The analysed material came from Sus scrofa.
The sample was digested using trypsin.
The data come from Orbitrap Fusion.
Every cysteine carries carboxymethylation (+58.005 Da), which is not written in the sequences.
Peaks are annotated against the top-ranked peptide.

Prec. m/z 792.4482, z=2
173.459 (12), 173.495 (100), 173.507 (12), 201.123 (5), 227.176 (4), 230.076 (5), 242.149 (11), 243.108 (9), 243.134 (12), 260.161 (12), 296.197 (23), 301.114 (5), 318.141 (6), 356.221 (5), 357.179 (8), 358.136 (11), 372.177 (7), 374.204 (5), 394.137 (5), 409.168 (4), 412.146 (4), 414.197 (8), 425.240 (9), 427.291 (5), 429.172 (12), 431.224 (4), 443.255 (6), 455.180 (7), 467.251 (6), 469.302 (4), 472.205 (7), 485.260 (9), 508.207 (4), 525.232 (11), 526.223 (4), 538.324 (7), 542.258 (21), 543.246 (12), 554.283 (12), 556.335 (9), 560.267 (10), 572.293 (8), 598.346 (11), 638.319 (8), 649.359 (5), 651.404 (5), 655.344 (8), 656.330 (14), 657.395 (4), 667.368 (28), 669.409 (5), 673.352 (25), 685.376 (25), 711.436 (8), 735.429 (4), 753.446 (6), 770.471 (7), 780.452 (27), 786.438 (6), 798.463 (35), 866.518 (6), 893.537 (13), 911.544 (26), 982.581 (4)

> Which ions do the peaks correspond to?
mz,ion
260.161,y2
374.204,y3
560.267,y5
673.352,y6
786.438,y7
201.123,b2
427.291,b4
556.335,b5
685.376,b6
798.463,b7
911.544,b8
242.149,y2-H2O
243.134,y2-NH3
357.179,y3-NH3
472.205,y4-NH3
542.258,y5-H2O
543.246,y5-NH3
655.344,y6-H2O
656.330,y6-NH3
296.197,b3-H2O
538.324,b5-H2O
667.368,b6-H2O
780.452,b7-H2O
893.537,b8-H2O
770.471,a7
227.176,internal LL
230.076,internal DN
243.108,internal NQ
301.114,internal ADN
356.221,internal LLE
358.136,internal DNQ
372.177,internal LEE
414.197,internal LADN
429.172,internal ADNQ
469.302,internal ELIL
485.260,internal LLEE

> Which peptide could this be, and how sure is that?
LSLLEELILADNQL, probability 0.99

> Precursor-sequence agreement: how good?
With a calculated m/z of 792.4482, the error comes to 0.0 ppm.

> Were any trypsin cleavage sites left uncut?
The peptide contains none.

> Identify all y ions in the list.
y2, y3, y5, y6 and y7.